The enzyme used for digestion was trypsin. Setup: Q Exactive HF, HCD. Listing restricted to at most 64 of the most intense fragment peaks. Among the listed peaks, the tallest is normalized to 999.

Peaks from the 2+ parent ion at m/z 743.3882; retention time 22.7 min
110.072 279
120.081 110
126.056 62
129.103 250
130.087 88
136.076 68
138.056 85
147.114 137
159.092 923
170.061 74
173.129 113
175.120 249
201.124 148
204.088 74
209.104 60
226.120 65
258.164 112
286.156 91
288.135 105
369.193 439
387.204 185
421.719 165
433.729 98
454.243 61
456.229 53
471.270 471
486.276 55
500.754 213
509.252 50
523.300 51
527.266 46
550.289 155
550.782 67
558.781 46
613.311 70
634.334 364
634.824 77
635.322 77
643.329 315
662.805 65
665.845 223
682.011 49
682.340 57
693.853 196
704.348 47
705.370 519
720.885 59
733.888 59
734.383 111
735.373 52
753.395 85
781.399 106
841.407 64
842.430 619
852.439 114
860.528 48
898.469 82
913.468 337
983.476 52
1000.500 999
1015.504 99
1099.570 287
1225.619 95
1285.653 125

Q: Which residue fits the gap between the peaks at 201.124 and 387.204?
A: gap=186.080; residue=tryptophan (W); residue mass=186.079

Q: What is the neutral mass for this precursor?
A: 1484.762 Da [(m/z − 1.00728) × 2].

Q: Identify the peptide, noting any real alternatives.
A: {"VTWVSAHAYPAQR": "99%"}

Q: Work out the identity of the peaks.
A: 110.07 [immonium H]; 136.08 [immonium Y]; 159.09 [immonium W]; 173.13 [a_2]; 175.12 [y_1]; 201.12 [b_2]; 209.10 [AH internal]; 286.16 [y_2-NH3]; 288.14 [TW internal]; 369.19 [b_3-H2O]; 387.20 [b_3]; 421.72 [y_7++]; 454.24 [y_4-NH3]; 471.27 [y_4]; 486.28 [b_4]; 500.75 [y_9++]; 550.29 [y_10++]; 634.33 [y_5]; 643.33 [y_11++]; 693.85 [y_12++]; 705.37 [y_6]; 734.38 [p-H2O++]; 781.40 [b_7]; 842.43 [y_7]; 852.44 [b_8]; 913.47 [y_8]; 983.48 [y_9-NH3]; 1000.50 [y_9]; 1015.50 [b_9]; 1099.57 [y_10]; 1285.65 [y_11]

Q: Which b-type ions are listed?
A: b2, b3, b4, b7, b8 and b9.

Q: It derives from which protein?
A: Mucin 4, cell surface associated (A0A5F5PJL2), residues 214 to 226 (not unique: other genes encoding it, 1).